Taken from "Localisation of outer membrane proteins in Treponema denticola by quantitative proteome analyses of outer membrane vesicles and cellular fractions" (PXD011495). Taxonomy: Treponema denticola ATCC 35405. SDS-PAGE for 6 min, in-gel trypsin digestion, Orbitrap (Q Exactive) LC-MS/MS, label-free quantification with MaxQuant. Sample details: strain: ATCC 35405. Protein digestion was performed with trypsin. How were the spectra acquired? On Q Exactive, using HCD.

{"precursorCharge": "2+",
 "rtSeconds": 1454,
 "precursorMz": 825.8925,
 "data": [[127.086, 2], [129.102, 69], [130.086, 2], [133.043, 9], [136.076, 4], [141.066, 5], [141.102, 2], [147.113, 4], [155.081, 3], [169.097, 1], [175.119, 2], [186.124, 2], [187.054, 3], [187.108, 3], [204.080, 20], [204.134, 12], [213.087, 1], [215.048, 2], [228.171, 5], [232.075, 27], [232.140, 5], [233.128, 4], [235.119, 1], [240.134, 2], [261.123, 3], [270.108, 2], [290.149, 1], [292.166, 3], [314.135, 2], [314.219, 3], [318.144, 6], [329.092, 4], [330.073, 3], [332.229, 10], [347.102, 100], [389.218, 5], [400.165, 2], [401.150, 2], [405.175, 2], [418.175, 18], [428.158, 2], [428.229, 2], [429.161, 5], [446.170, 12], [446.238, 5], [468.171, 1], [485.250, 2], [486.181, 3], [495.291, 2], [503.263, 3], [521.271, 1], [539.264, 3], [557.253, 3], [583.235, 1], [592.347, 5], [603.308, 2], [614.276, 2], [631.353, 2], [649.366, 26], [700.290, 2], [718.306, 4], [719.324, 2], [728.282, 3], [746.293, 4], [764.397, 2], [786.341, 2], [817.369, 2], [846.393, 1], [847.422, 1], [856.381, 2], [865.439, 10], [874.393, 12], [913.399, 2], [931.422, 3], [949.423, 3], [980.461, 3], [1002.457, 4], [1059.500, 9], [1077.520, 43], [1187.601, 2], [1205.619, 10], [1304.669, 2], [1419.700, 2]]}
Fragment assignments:
| m/z | ion |
|---|---|
| 127.086 | GP-CO internal |
| 129.102 | y1-H2O |
| 130.086 | y1-NH3 |
| 133.043 | a1 |
| 136.076 | imm. Y |
| 147.113 | y1 |
| 155.081 | GP internal |
| 186.124 | y2-H2O |
| 187.108 | y2-NH3 |
| 204.080 | a2 |
| 204.134 | y2 |
| 213.087 | PD internal |
| 228.171 | VK internal |
| 232.075 | b2 |
| 233.128 | PY-CO internal |
| 261.123 | PY internal |
| 270.108 | DGP internal |
| 292.166 | YK internal |
| 314.135 | PDT internal |
| 314.219 | y3-H2O |
| 318.144 | GPY internal |
| 329.092 | b3-H2O |
| 332.229 | y3 |
| 347.102 | b3 |
| 389.218 | PYK internal |
| 418.175 | a4 |
| 428.158 | b4-H2O |
| 429.161 | PDTD internal |
| 446.170 | b4 |
| 446.238 | GPYK internal |
| 486.181 | PDTDG internal |
| 495.291 | y4 |
| 539.264 | y10++ |
| 583.235 | PDTDGP internal |
| 592.347 | y5 |
| 603.308 | y11++ |
| 649.366 | y6 |
| 764.397 | y7 |
| 786.341 | b7 |
| 847.422 | y8-H2O |
| 865.439 | y8 |
| 980.461 | y9 |
| 1059.500 | y10-H2O |
| 1077.520 | y10 |
| 1187.601 | y11-H2O |
| 1205.619 | y11 |
| 1419.700 | y13 |
Putative IDs: {"C[Carbamidomethyl]ADVKPDTDGPYKGK": "99%"}
Modifications: carbamidomethylation on C1 | Calculated monoisotopic mass: 1649.7719 Da | Precursor mass error: -0.9 ppm | Bonds covered: 13 of 14 | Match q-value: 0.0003 | Measured neutral mass: 1649.770 Da | Stretches of unproven order: C1-A2